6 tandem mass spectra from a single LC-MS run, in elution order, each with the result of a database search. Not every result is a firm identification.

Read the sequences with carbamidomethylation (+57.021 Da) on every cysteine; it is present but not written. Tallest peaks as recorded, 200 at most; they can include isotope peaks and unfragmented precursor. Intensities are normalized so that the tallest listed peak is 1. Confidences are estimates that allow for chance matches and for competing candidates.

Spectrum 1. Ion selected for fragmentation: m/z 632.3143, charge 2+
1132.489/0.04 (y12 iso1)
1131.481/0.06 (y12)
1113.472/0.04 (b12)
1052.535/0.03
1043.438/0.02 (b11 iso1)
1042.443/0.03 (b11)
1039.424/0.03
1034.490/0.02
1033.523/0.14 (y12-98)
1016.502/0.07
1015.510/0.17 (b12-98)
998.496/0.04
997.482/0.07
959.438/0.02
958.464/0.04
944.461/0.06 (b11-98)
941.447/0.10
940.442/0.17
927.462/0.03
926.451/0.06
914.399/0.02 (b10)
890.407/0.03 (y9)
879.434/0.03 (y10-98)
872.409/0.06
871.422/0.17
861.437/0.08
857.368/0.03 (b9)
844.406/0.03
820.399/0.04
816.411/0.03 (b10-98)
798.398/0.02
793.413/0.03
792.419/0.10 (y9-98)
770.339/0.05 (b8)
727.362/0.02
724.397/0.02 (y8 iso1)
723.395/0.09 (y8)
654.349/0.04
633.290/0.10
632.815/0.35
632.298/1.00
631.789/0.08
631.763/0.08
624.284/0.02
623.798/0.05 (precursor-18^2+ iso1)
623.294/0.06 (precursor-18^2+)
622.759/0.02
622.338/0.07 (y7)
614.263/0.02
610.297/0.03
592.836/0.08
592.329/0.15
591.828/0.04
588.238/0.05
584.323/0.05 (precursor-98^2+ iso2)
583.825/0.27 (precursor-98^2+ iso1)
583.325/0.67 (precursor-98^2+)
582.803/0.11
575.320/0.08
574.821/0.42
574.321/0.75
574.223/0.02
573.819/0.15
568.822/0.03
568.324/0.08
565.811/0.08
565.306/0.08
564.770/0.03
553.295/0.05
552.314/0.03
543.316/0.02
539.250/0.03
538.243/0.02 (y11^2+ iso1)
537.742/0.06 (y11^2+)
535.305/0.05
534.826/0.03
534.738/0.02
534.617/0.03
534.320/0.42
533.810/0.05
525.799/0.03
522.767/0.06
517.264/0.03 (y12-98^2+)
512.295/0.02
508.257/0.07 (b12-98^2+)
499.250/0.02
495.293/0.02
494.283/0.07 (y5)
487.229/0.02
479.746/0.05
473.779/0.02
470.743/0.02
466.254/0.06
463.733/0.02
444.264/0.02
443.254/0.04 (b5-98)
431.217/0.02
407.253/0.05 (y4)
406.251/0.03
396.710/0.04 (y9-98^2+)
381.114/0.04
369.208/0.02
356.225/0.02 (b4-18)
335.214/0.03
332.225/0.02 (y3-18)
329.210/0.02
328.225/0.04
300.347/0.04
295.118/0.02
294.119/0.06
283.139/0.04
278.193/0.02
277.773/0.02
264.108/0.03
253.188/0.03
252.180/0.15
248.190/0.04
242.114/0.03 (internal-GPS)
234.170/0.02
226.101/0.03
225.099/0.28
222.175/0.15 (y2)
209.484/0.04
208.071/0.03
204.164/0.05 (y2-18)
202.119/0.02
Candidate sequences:
1. K(+4.03)GPSS(+79.97)TGASGQAK(+4.03) | 0.85
2. K(+4.03)GPS(+79.97)STGASGQAK(+4.03) | 0.10
Localization is not certain.
Calculated monoisotopic mass: 1262.6108 Da | Bonds covered: 10 of 12 | Protein: SAFB-like transcription modulator (SLTM, Q9NWH9) | Species: Homo sapiens | Neutral mass: 1262.614 Da

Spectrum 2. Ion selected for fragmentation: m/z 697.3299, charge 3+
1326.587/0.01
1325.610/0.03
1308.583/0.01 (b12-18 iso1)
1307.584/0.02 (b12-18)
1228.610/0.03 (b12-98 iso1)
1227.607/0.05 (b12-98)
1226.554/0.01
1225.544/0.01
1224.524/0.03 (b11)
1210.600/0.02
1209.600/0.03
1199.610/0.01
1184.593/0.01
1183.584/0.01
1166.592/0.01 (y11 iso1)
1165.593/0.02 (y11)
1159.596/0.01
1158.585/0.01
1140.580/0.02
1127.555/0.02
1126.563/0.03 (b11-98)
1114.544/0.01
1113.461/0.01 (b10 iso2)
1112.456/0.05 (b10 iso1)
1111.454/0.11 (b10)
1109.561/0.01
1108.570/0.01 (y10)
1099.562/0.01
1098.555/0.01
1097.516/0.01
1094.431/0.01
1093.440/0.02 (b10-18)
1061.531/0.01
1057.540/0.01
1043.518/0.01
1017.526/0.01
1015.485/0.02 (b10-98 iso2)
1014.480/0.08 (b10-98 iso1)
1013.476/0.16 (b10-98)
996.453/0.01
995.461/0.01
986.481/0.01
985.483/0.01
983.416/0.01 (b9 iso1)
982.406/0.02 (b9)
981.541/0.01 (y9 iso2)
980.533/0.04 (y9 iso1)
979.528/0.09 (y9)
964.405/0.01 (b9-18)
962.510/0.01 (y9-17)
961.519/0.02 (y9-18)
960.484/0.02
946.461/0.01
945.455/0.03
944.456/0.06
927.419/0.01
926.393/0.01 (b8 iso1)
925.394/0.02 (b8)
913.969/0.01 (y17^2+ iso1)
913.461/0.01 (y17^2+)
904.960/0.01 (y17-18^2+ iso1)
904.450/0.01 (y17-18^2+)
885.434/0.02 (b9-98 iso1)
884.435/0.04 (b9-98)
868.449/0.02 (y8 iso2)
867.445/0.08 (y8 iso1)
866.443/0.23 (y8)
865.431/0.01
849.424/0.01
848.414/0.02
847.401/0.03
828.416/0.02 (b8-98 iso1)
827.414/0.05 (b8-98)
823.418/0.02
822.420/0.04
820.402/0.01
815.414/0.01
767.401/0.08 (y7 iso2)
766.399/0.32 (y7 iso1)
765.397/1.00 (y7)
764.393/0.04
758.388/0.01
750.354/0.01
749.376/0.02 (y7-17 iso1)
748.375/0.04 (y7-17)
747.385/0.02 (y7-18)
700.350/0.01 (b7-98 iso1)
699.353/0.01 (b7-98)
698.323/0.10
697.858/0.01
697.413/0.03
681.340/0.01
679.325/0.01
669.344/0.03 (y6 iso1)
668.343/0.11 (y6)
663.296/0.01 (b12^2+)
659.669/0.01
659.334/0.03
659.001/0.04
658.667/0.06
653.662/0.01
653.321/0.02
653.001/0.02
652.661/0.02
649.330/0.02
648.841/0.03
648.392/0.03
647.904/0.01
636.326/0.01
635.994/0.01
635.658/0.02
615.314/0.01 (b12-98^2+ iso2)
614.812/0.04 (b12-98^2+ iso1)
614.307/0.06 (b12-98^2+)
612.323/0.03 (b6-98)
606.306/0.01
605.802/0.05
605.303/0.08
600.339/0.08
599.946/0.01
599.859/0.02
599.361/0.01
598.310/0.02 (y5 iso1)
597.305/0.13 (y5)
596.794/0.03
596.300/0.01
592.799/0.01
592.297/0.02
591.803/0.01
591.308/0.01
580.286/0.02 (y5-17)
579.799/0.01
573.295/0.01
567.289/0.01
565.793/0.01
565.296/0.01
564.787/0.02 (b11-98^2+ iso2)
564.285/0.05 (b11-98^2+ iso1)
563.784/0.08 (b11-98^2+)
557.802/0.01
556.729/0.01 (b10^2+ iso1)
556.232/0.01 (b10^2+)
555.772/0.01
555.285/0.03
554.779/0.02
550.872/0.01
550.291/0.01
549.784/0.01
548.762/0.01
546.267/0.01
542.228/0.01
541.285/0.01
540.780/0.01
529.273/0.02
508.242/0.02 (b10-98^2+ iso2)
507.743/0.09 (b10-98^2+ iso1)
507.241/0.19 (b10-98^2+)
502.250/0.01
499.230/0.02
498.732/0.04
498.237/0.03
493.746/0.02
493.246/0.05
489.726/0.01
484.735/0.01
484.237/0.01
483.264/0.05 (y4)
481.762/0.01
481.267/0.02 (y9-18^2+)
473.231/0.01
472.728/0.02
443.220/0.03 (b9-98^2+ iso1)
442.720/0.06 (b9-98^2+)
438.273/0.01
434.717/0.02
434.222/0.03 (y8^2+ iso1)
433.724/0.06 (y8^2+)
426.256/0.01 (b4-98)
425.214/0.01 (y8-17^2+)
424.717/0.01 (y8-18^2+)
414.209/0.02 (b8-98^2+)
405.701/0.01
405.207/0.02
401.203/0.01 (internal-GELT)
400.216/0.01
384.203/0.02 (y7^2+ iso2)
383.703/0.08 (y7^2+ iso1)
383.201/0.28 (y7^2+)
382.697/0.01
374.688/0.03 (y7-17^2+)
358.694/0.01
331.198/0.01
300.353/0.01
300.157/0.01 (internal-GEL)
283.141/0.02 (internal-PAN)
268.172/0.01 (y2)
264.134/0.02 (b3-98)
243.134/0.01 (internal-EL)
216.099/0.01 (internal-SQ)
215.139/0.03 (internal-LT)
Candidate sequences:
1. S(+79.97)PPR(+6.02)EGSQGELTPANSQSR(+6.02) | 0.98
Calculated monoisotopic mass: 2088.9628 Da | Bonds covered: 10 of 18 | Protein: COP9 signalosome complex subunit 1 (GPS1, Q13098) | Species: Homo sapiens | Neutral mass: 2088.968 Da

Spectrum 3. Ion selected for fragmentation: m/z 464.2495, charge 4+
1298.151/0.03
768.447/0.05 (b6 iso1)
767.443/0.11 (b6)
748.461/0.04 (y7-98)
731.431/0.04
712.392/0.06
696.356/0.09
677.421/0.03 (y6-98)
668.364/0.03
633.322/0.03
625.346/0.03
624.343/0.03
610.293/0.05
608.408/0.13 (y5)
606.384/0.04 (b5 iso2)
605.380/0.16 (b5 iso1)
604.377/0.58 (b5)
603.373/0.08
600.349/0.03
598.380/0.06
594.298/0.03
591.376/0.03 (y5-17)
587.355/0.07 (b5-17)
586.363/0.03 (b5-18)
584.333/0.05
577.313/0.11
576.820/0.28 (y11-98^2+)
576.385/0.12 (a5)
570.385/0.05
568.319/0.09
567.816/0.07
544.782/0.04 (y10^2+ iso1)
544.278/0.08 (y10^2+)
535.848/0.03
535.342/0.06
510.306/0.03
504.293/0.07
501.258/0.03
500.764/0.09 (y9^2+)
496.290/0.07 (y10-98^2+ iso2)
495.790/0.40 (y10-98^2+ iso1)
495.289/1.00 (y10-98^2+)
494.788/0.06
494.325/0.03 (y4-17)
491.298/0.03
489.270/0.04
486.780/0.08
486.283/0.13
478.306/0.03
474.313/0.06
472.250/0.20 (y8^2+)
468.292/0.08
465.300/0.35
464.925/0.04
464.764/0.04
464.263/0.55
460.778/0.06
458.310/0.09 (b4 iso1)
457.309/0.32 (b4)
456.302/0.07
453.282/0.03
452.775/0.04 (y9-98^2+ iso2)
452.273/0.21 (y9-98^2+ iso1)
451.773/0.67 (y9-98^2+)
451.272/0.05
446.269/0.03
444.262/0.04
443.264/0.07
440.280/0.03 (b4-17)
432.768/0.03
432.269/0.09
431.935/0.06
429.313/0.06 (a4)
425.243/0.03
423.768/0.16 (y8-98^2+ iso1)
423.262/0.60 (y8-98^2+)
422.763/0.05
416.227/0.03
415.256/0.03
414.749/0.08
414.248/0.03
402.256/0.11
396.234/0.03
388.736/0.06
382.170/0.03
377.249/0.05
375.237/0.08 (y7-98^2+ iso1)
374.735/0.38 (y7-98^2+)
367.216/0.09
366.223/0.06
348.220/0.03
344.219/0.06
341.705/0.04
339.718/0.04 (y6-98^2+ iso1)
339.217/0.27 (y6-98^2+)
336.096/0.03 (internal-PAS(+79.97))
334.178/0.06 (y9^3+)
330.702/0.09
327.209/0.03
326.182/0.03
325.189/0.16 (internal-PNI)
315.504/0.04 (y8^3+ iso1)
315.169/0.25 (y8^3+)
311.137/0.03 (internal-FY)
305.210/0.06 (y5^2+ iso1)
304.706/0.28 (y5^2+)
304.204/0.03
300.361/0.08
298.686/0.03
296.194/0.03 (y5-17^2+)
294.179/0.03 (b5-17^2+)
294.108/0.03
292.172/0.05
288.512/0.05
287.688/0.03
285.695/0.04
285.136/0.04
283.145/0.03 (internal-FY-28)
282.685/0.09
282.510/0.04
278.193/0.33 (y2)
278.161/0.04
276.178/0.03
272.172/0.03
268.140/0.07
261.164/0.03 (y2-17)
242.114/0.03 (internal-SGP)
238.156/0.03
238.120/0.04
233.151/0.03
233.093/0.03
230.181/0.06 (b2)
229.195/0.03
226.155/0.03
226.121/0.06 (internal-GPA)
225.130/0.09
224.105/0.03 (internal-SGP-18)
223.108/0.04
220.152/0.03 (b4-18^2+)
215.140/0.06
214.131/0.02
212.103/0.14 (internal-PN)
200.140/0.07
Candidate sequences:
1. K(+4.03)PNIFYSGPAS(+79.97)PAR(+6.02)PR(+6.02) | 0.99
Calculated monoisotopic mass: 1852.9690 Da | Bonds covered: 8 of 15 | Protein: ATPase family AAA domain-containing protein 2 (ATAD2, Q6PL18) | Species: Homo sapiens | Neutral mass: 1852.969 Da

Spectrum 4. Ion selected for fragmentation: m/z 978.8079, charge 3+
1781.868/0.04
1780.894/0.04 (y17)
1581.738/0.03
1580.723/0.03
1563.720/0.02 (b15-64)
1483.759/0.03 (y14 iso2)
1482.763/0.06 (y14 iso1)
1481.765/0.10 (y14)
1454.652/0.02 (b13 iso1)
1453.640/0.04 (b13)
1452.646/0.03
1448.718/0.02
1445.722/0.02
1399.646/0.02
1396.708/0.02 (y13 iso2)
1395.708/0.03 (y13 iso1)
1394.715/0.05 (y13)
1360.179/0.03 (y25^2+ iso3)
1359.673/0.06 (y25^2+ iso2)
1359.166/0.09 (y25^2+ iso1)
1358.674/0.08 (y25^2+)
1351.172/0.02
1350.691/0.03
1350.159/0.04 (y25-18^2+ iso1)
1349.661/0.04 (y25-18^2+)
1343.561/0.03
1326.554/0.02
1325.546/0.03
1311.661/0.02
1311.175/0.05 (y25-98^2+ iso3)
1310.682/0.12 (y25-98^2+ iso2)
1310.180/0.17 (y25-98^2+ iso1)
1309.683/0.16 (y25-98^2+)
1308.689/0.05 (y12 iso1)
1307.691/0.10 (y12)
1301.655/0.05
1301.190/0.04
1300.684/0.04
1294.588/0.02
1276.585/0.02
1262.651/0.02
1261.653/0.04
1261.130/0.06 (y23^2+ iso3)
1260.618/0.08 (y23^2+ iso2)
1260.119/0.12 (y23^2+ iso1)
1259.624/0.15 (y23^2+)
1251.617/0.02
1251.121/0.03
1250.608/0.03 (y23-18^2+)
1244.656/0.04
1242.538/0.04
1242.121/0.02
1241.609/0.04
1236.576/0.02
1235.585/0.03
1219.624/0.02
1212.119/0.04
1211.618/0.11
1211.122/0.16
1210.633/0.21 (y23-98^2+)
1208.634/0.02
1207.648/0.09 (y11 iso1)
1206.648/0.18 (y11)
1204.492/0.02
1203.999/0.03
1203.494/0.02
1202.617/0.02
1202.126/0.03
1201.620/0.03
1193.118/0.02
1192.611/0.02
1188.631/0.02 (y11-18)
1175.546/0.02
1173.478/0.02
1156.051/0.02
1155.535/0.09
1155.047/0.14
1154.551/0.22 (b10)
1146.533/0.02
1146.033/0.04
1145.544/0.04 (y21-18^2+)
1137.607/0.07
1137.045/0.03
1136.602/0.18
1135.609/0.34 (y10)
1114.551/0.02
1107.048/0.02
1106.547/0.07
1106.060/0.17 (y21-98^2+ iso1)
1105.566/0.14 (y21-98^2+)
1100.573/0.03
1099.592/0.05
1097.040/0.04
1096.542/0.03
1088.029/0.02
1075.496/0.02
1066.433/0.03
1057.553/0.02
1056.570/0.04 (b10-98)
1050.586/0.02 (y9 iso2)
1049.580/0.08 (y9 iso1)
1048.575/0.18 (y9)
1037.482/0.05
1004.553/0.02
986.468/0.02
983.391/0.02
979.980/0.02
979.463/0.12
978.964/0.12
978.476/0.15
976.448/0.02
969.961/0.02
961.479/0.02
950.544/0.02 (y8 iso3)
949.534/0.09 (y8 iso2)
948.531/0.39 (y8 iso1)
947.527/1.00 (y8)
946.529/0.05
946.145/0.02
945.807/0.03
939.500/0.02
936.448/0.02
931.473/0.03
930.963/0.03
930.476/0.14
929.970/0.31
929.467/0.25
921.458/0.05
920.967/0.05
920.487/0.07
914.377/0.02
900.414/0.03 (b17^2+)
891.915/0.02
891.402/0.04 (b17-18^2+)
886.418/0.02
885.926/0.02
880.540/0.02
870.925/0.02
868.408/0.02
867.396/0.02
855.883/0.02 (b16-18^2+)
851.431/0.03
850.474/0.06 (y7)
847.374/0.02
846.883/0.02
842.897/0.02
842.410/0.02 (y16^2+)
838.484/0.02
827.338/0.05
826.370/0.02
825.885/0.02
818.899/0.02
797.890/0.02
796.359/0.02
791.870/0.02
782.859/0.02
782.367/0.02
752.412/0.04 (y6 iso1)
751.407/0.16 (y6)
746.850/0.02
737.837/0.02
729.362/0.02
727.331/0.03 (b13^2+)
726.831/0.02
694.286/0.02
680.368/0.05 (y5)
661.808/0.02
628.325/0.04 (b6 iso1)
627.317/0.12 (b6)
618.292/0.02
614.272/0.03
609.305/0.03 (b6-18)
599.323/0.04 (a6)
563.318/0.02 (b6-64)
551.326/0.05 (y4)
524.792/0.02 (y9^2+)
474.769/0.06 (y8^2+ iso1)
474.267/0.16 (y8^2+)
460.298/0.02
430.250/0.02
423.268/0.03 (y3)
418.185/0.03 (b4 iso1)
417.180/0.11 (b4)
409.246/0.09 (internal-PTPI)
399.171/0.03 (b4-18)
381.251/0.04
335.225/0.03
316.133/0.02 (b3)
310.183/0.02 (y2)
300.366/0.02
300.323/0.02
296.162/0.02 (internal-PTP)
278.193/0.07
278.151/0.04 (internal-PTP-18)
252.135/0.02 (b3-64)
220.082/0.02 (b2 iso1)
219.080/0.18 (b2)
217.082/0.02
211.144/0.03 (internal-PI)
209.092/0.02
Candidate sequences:
1. M(+15.99)APTPIPTR(+6.02)S(+79.97)PSDSSTASTPVAEQIER(+6.02) | 0.50
2. M(+15.99)APTPIPTR(+6.02)SPS(+79.97)DSSTASTPVAEQIER(+6.02) | 0.35
3. M(+15.99)APTPIPT(+79.97)R(+6.02)SPSDSSTASTPVAEQIER(+6.02) | 0.15
Localization is not certain.
Protein: Drebrin (DBN1, Q16643) | Species: Homo sapiens | Neutral mass: 2933.402 Da

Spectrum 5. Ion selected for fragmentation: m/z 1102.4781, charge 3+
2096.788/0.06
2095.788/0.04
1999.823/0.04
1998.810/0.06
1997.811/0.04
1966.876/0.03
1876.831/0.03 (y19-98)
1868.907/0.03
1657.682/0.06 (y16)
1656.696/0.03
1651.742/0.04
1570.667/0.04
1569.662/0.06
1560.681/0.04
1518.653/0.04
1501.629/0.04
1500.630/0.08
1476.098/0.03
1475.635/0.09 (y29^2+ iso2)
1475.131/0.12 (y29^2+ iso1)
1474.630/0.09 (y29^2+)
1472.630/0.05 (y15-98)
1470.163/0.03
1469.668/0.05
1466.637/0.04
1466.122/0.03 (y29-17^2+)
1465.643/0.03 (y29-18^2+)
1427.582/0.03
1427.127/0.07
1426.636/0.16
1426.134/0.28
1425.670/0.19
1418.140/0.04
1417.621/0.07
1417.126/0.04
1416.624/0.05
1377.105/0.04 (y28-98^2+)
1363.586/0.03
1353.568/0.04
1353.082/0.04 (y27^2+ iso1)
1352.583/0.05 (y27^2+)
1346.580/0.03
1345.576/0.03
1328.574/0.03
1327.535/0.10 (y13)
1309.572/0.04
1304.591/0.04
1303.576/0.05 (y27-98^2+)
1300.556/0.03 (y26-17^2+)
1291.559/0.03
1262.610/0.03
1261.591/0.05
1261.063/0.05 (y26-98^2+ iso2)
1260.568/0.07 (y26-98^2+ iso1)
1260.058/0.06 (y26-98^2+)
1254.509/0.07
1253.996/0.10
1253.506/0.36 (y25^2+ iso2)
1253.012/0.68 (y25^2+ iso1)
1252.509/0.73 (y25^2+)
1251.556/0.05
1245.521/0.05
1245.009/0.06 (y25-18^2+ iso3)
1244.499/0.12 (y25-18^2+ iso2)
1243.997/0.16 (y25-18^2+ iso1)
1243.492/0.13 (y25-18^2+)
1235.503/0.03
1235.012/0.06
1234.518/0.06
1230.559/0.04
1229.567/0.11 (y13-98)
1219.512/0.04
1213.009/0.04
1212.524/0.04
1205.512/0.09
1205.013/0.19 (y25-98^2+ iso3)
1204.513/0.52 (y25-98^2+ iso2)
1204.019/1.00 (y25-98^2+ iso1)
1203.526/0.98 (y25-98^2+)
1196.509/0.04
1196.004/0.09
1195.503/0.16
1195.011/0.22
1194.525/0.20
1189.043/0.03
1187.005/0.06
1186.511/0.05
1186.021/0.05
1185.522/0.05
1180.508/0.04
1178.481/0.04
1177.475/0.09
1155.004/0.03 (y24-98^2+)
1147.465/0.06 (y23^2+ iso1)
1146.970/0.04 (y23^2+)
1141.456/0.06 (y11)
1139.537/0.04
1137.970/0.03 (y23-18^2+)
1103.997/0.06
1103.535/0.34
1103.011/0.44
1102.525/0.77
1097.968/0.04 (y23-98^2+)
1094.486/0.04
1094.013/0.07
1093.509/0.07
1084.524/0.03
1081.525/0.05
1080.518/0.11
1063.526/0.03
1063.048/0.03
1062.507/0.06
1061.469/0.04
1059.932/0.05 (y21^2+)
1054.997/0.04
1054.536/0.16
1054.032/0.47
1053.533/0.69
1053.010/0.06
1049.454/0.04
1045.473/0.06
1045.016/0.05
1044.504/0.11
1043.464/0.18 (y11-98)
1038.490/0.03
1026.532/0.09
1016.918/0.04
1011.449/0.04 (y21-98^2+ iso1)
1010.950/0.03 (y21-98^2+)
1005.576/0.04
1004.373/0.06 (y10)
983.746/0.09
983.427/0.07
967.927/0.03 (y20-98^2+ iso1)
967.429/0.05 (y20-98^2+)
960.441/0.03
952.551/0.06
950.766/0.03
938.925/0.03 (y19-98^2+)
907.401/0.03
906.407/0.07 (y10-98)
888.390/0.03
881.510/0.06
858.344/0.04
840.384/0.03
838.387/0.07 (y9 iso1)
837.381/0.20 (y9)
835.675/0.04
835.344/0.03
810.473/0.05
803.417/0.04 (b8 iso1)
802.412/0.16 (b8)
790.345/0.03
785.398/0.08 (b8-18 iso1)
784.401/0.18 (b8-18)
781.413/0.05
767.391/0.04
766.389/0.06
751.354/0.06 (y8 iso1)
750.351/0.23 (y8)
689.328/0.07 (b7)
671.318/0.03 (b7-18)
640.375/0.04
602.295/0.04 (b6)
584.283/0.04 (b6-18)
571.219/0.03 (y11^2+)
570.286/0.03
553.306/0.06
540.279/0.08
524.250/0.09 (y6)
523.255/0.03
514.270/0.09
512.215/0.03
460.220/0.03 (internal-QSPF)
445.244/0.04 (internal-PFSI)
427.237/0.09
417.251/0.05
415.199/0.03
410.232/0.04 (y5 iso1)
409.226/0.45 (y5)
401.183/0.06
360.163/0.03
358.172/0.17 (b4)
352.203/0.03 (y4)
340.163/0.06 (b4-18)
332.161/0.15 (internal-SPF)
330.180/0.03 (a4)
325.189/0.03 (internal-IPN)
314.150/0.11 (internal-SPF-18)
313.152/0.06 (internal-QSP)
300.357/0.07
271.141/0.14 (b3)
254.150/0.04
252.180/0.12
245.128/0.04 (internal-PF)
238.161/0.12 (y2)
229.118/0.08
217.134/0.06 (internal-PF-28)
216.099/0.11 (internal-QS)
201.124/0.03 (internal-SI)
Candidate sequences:
1. AAQSPFSIPNSSSGPYGSQDSVHS(+79.97)SPEDGGGGR(+6.02) | 0.95
Calculated monoisotopic mass: 3304.4002 Da | Bonds covered: 17 of 32 | Protein: E3 ubiquitin-protein ligase ZNRF2 (ZNRF2, Q8NHG8) | Species: Homo sapiens | Neutral mass: 3304.412 Da

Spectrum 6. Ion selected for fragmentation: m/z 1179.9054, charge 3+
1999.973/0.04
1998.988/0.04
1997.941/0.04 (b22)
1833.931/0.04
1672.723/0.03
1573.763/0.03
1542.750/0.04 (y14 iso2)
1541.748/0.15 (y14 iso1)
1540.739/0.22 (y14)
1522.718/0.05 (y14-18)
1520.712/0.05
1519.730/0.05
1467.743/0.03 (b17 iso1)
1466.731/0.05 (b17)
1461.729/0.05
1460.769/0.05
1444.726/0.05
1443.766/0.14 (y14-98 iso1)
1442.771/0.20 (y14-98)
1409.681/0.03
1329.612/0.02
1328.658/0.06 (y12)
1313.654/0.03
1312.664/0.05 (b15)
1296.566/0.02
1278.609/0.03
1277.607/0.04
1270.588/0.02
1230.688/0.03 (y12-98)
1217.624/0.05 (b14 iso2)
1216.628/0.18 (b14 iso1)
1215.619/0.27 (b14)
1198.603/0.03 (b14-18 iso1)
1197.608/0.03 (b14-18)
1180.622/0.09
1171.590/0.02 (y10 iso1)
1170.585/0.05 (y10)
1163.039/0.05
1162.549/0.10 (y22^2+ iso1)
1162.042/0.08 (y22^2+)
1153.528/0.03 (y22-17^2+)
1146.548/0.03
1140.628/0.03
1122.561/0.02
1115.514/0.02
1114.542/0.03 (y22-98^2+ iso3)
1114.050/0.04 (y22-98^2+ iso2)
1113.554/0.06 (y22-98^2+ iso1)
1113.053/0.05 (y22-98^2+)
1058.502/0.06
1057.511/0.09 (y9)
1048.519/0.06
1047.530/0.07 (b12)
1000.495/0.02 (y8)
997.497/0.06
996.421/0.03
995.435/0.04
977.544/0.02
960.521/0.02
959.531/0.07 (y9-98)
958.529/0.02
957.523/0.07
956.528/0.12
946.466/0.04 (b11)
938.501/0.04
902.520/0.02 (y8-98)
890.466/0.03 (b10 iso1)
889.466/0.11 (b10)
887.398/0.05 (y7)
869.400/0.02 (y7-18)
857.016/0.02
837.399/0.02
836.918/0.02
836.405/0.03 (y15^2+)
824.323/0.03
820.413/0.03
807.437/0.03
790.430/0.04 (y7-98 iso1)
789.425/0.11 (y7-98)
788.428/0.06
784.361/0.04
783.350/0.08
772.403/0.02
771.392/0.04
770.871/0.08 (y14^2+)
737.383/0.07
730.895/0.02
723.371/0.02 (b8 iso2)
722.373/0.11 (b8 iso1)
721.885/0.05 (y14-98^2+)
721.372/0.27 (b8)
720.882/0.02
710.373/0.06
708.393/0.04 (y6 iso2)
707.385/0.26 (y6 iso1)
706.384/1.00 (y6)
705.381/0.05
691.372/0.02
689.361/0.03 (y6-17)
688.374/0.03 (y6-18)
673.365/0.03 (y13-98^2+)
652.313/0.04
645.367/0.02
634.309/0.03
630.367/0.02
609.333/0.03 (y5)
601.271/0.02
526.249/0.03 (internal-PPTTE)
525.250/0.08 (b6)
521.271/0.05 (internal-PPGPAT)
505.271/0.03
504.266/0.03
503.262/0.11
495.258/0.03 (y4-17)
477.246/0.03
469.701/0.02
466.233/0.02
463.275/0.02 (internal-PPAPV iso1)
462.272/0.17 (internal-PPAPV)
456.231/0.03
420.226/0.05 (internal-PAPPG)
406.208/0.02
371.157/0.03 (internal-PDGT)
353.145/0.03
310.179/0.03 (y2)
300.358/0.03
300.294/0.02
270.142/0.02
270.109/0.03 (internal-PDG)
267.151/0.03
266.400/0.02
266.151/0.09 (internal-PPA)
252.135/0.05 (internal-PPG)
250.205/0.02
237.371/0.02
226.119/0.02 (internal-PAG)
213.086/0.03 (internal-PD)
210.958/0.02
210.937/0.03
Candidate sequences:
1. GAMPPAPVPAGTPAPPGPATMMPDGTLGLT(+79.97)PPTTER(+6.02) | 0.99
Calculated monoisotopic mass: 3536.6850 Da | Bonds covered: 18 of 35 | Protein: Non-POU domain-containing octamer-binding protein (NONO, Q15233) | Species: Homo sapiens | Neutral mass: 3536.694 Da

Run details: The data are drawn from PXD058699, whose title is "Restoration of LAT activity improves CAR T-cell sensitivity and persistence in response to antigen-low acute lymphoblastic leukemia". The sample was prepared from Homo sapiens. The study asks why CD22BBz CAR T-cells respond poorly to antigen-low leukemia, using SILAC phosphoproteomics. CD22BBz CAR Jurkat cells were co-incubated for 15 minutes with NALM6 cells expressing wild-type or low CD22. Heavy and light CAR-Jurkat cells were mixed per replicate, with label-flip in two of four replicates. Sample conditions: strain: Jurkat (CD22BBz CAR clone) co-incubated with NALM6; material: cells; time: 15 min co-incubation; extract: phosphopeptides (TiO2 and Fe-NTA enrichment); fraction: high pH fraction 11. The peptides come from proteins digested with trypsin. Recorded with HCD fragmentation (instrument: Q Exactive HF-X).